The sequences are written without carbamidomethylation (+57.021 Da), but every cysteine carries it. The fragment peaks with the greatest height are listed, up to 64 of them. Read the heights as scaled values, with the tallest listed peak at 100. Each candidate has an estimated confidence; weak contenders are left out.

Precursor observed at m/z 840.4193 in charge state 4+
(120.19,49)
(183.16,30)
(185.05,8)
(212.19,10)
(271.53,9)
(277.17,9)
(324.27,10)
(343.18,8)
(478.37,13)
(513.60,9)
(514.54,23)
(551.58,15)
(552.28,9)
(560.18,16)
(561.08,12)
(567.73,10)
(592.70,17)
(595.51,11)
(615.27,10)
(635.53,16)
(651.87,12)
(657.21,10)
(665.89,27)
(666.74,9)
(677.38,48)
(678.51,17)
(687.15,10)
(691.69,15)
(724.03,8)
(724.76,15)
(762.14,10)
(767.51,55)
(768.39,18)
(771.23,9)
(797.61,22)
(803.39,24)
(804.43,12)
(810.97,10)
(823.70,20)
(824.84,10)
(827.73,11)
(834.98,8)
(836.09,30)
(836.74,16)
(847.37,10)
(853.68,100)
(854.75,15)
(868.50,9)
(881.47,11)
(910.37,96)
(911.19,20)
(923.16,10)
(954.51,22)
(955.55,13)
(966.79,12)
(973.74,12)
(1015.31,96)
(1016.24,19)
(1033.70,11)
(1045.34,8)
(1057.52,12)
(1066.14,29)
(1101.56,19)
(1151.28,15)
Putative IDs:
#1 MREGGFFEFQTPILTASSPEGARDYLVPSR [90%]
Formula: C150H228N40O46S | Monoisotopic mass: 3357.6452 Da | Backbone bonds with an ion: 10 of 29 | Protein match: Aspartate--tRNA(Asp/Asn) ligase (aspS, B7KN33) | Position in protein: 156-185
Assigned peaks:
(120.19,49) <immonium F>
(183.16,30) <unassigned>
(185.05,8) <unassigned>
(212.19,10) <unassigned>
(271.53,9) <unassigned>
(277.17,9) <unassigned>
(324.27,10) <unassigned>
(343.18,8) <unassigned>
(478.37,13) <unassigned>
(513.60,9) <unassigned>
(514.54,23) <unassigned>
(551.58,15) <b9^2+>
(552.28,9) <unassigned>
(560.18,16) <unassigned>
(561.08,12) <unassigned>
(567.73,10) <unassigned>
(592.70,17) <unassigned>
(595.51,11) <unassigned>
(615.27,10) <b10^2+>
(635.53,16) <unassigned>
(651.87,12) <unassigned>
(657.21,10) <unassigned>
(665.89,27) <b11^2+>
(666.74,9) <unassigned>
(677.38,48) <y19^3+>
(678.51,17) <unassigned>
(687.15,10) <unassigned>
(691.69,15) <unassigned>
(724.03,8) <y13^2+>
(724.76,15) <unassigned>
(762.14,10) <unassigned>
(767.51,55) <y14^2+>
(768.39,18) <unassigned>
(771.23,9) <b13^2+>
(797.61,22) <unassigned>
(803.39,24) <y15^2+>
(804.43,12) <unassigned>
(810.97,10) <unassigned>
(823.70,20) <unassigned>
(824.84,10) <unassigned>
(827.73,11) <b14^2+>
(834.98,8) <unassigned>
(836.09,30) <precursor-18^4+>
(836.74,16) <unassigned>
(847.37,10) <unassigned>
(853.68,100) <y16^2+>
(854.75,15) <unassigned>
(868.50,9) <unassigned>
(881.47,11) <unassigned>
(910.37,96) <y17^2+>
(911.19,20) <unassigned>
(923.16,10) <unassigned>
(954.51,22) <b8>
(955.55,13) <b8 13C>
(966.79,12) <y18^2+>
(973.74,12) <unassigned>
(1015.31,96) <y19^2+>
(1016.24,19) <unassigned>
(1033.70,11) <unassigned>
(1045.34,8) <unassigned>
(1057.52,12) <unassigned>
(1066.14,29) <unassigned>
(1101.56,19) <b9>
(1151.28,15) <unassigned>

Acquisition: Material from Methylorubrum extorquens PA1 was analysed. Recorded for this sample: strain: PA1; material: bacterial cells. Proteolytic enzyme: trypsin. Spectra were acquired by HCD fragmentation; the instrument was Orbitrap Fusion. Low-resolution MS/MS; allow 0.5 m/z on fragment masses.